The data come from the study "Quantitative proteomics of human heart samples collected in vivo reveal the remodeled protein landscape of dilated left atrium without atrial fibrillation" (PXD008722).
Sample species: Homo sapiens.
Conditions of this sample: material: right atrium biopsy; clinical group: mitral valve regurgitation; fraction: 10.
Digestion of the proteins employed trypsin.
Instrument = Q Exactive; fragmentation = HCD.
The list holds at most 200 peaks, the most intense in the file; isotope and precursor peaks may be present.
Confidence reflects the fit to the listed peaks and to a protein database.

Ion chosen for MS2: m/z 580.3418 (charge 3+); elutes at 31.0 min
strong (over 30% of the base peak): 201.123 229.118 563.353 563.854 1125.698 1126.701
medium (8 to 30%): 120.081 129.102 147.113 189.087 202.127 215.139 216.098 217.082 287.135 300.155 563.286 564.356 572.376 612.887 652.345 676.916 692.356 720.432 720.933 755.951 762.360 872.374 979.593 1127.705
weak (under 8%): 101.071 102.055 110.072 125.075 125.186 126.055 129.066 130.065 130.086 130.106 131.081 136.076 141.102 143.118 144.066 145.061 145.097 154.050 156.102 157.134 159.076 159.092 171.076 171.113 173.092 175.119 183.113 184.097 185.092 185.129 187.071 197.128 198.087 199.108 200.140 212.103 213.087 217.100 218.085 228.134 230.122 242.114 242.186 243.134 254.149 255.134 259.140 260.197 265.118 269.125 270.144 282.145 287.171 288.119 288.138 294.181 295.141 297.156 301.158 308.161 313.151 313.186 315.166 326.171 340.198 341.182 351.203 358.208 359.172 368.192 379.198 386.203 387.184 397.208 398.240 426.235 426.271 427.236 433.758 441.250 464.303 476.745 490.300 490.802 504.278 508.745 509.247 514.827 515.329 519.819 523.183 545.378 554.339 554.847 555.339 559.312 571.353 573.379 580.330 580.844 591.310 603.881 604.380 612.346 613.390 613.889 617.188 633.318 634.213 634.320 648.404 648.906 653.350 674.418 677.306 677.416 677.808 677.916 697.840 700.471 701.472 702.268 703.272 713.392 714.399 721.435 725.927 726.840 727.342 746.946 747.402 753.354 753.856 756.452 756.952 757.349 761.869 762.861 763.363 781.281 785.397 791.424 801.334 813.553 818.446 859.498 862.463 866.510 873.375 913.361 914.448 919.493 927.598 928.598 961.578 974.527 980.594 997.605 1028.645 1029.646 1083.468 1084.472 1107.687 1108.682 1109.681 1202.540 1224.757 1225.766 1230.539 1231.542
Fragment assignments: y1 +K at 147.11; y2 +I at 260.20; y5 +PSK at 572.38; y6 +K at 700.47; y7 +L at 813.55; y8 +N at 927.60; y8++ at 464.30; y9 +T at 1028.65; y9++ at 514.83; y10 +P at 1125.70; y10++ at 563.35; y11 +V at 1224.76; y11++ at 612.89; y12++ +A at 648.40; y13++ +G at 676.92; y14++ +S at 720.43; y15++ +A at 755.95; b2 +DL at 229.12; b3 +A at 300.16; b4 +S at 387.18; y1-H2O at 129.10; y1-NH3 at 130.09; y2-H2O at 242.19; y10-H2O at 1107.69; y10-NH3 at 1108.68; y11-H2O++ at 603.88; y15-H2O++ at 746.95; b3-H2O at 282.15; a2 at 201.12; internal-GA-CO at 101.07; internal-GA at 129.07; internal-AS-CO at 131.08; internal-AV-CO at 143.12; internal-SG at 145.06; internal-LA-CO at 157.13; internal-AS at 159.08; internal-AV at 171.11; internal-PS at 185.09; internal-LA at 185.13; internal-VP at 197.13; internal-TN-H2O at 198.09; internal-PT at 199.11; internal-NL-CO at 200.14; internal-TN at 216.10; internal-NL at 228.13; internal-ASGA at 287.14; internal-PTN-H2O at 295.14; internal-PTN at 313.15; internal-KPS at 313.19; internal-SGAV at 315.17; internal-PTNL at 426.24; internal-LKPS at 426.27; y1-H2O iso1 at 130.11; a2 iso1 at 202.13; internal-TN iso1 at 217.10; b2 iso1 at 230.12; internal-ASGA iso1 at 288.14; b3 iso1 at 301.16; internal-PTNL iso1 at 427.24; y9++ iso1 at 515.33; y10++ iso1 at 563.85; y10++ iso2 at 564.36; y5 iso1 at 573.38; y11-H2O++ iso1 at 604.38; y11++ iso1 at 613.39; y11++ iso2 at 613.89; y12++ iso1 at 648.91; y13++ iso1 at 677.42; y13++ iso2 at 677.92; y6 iso1 at 701.47; y14++ iso1 at 720.93; y14++ iso2 at 721.44; y15++ iso1 at 756.45; y15++ iso2 at 756.95; y8 iso1 at 928.60; y9 iso1 at 1029.65; y10-NH3 iso1 at 1109.68; y10 iso1 at 1126.70; y10 iso2 at 1127.71; y11 iso1 at 1225.77
Candidates: {"DLASGAVPTNLKPSKIK": 0.99}
Modified residues: none | Monoisotopic mass: 1737.9989 Da | Precursor mass error: +2.7 ppm | Matched intensity: 61% | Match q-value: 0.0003 | Source protein: Microtubule-associated protein 1A (MAP1A, P78559) | Residues: 298-314 | Neutral mass: 1738.004 Da | Residues the ladder does not order: D1-L2, P13-K15
Probable co-eluting peptide: EITALAPSTMK, charge 2, m/z 581.31; its peaks: b2 at 243.13; y3 at 379.20; y5 at 563.29; y6 at 634.32; y7 at 747.40; y8 at 818.45; y9 at 919.49